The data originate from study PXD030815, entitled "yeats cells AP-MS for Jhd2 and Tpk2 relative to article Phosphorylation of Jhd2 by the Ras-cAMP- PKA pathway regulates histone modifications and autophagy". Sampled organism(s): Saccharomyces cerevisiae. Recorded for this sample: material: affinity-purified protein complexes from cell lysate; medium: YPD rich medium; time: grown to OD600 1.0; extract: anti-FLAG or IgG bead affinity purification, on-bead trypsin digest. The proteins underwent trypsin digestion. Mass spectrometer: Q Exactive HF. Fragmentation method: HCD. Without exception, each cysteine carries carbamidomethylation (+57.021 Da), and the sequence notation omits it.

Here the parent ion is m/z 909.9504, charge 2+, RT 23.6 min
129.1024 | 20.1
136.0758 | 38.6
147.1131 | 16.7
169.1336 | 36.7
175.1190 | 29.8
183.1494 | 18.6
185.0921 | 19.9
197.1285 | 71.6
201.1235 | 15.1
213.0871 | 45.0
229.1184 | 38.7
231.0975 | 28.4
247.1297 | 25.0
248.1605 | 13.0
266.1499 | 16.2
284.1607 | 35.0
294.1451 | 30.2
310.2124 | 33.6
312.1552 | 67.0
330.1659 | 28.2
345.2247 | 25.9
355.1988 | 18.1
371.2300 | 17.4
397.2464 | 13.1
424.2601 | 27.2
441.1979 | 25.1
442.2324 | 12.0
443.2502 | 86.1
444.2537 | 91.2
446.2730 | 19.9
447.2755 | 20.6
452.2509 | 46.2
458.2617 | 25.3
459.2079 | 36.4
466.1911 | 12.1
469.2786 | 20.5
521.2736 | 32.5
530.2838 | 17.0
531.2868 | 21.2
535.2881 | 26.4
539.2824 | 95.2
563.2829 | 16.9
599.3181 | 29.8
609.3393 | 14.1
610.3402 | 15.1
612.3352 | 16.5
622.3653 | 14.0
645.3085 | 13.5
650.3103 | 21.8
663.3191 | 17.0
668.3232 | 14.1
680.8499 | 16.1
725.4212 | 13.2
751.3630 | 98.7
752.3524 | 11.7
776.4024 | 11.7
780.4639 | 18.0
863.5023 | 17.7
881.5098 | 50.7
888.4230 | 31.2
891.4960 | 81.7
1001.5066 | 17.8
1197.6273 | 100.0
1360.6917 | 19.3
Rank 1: ETVEYPVLHPDQYTK
Match confidence: near certain, 99%
Next best: none
Modifications: none
Precursor mass error: +1.5 ppm
Bond coverage: 10 of 14
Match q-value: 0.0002
Order not shown by the fragments: E1-T2, P6-V7, P10-D11, Q12-Y13
Matched peaks:
129.1024 | 20.1 y1-H2O+
136.0758 | 38.6 Y immonium
147.1131 | 16.7 y1+
169.1336 | 36.7 none
175.1190 | 29.8 none
183.1494 | 18.6 none
185.0921 | 19.9 none
197.1285 | 71.6 none
201.1235 | 15.1 none
213.0871 | 45.0 b2-H2O+
229.1184 | 38.7 none
231.0975 | 28.4 b2+
247.1297 | 25.0 none
248.1605 | 13.0 y2+
266.1499 | 16.2 none
284.1607 | 35.0 none
294.1451 | 30.2 none
310.2124 | 33.6 internal PVL
312.1552 | 67.0 b3-H2O+
330.1659 | 28.2 b3+
345.2247 | 25.9 none
355.1988 | 18.1 none
371.2300 | 17.4 none
397.2464 | 13.1 none
424.2601 | 27.2 none
441.1979 | 25.1 b4-H2O+
442.2324 | 12.0 none
443.2502 | 86.1 none
444.2537 | 91.2 none
446.2730 | 19.9 none
447.2755 | 20.6 internal PVLH
452.2509 | 46.2 none
458.2617 | 25.3 none
459.2079 | 36.4 b4+
466.1911 | 12.1 none
469.2786 | 20.5 none
521.2736 | 32.5 y4-H2O+
530.2838 | 17.0 none
531.2868 | 21.2 none
535.2881 | 26.4 none
539.2824 | 95.2 y4+
563.2829 | 16.9 none
599.3181 | 29.8 y10++
609.3393 | 14.1 none
610.3402 | 15.1 none
612.3352 | 16.5 none
622.3653 | 14.0 none
645.3085 | 13.5 none
650.3103 | 21.8 none
663.3191 | 17.0 none
668.3232 | 14.1 none
680.8499 | 16.1 y11++
725.4212 | 13.2 none
751.3630 | 98.7 y6+
752.3524 | 11.7 none
776.4024 | 11.7 none
780.4639 | 18.0 none
863.5023 | 17.7 none
881.5098 | 50.7 none
888.4230 | 31.2 y7+
891.4960 | 81.7 none
1001.5066 | 17.8 y8+
1197.6273 | 100.0 y10+
1360.6917 | 19.3 y11+